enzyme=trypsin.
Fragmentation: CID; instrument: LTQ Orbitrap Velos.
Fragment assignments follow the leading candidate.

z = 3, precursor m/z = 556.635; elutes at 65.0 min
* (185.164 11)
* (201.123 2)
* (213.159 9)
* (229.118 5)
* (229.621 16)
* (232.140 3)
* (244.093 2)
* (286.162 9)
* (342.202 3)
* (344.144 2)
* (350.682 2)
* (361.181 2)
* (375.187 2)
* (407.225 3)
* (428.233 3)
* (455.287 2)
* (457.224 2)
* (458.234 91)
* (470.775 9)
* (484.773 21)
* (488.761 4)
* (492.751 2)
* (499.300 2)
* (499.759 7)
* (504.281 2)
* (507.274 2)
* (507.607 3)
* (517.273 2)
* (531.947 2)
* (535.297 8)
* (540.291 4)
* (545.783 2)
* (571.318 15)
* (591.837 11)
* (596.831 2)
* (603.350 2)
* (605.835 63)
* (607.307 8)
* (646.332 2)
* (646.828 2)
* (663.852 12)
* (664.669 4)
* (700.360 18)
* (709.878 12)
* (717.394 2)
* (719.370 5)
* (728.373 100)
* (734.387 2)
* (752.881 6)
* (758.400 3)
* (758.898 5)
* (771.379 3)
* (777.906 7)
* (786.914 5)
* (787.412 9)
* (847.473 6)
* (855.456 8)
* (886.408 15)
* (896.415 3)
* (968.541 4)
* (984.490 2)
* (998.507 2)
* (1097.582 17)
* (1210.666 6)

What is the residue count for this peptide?
Length: 14 residues.

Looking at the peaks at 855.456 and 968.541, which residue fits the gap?
Difference 113.085, in line with leucine or isoleucine (L/I) (residue mass 113.084).

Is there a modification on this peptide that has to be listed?
None.

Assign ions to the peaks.
232.140: y_2 +GR, 361.181: y_3 +E, 458.234: y_4 +P, 229.621: y_4^2, 571.318: y_5 +I, 286.162: y_5^2, 700.360: y_6 +E, 350.682: y_6^2, 407.225: y_7^2 +I, 607.307: y_10^2 +DRE, 663.852: y_11^2 +L, 728.373: y_12^2 +E, 777.906: y_13^2 +V, 213.159: b_2 +IV, 342.202: b_3 +E, 455.287: b_4 +L, 855.456: b_7 +DRE, 428.233: b_7^2, 968.541: b_8 +I, 484.773: b_8^2, 1097.582: b_9 +E, 1210.666: b_10 +I, 605.835: b_10^2, 719.370: y_12-H2O^2, 540.291: b_9-H2O^2, 596.831: b_10-H2O^2, 709.878: b_12-H2O^2, 185.164: a_2, 201.123: int(VE-CO), 229.118: int(VE)

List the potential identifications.
IVELDREIEIPEGR
Probability correct: 99%

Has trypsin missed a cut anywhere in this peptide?
1 found, after R6.

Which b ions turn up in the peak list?
b2, b3, b4, b7, b8, b9 and b10.